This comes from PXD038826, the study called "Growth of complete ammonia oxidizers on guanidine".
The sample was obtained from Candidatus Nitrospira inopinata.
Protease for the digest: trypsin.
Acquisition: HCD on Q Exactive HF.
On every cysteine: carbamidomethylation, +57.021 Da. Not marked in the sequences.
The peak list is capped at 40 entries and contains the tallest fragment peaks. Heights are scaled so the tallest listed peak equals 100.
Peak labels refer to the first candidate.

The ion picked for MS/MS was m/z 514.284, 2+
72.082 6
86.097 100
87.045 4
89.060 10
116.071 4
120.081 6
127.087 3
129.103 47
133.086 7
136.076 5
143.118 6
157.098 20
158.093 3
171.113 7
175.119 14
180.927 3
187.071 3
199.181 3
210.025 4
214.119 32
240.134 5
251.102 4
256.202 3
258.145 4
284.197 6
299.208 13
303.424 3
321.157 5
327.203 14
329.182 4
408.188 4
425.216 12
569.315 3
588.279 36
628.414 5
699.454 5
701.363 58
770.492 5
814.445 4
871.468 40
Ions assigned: immonium L/I = 86.10; a1 = 129.10; immonium Y = 136.08; internal GI-CO = 143.12; b1 = 157.10; y1-NH3 = 158.09; internal GI = 171.11; y1 = 175.12; b2 = 214.12; internal YS = 251.10; internal GIL = 284.20; a3 = 299.21; y2-NH3 = 321.16; b3 = 327.20; y3-NH3 = 408.19; y3 = 425.22; y4 = 588.28; y5 = 701.36; y6 = 814.45; y7 = 871.47
Proposed sequence: [+43.0058]-IGILYSYR
P(correct): 90%
Mods: carbamylation on the N-terminus | Intensity explained: 83% | Measured neutral mass: 1026.553 Da